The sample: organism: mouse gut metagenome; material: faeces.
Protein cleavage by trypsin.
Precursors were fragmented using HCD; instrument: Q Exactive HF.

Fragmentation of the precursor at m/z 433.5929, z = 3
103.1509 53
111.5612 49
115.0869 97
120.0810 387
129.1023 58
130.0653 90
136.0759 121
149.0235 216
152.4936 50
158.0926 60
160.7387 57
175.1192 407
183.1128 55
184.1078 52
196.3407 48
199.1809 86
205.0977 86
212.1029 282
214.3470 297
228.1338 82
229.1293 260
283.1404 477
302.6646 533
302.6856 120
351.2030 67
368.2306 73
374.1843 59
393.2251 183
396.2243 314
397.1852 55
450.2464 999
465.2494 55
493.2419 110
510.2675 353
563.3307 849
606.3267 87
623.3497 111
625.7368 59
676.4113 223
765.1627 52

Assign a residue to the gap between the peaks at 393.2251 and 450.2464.
The spacing comes out at 57.0213. That corresponds to glycine (G), residue mass 57.0215.

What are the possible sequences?
INPNALIIGFAR (high, 99%)

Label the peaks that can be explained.
immonium F	120.0810
y1-NH3	158.0926
y1	175.1192
int. NP-CO	184.1078
int. GF	205.0977
int. NP	212.1029
b2	228.1338
y2-NH3	229.1293
int. PNA	283.1404
y3	393.2251
int. PNAL	396.2243
int. NPNA	397.1852
y4	450.2464
b5-NH3	493.2419
b5	510.2675
y5	563.3307
b6-NH3	606.3267
b6	623.3497
y6	676.4113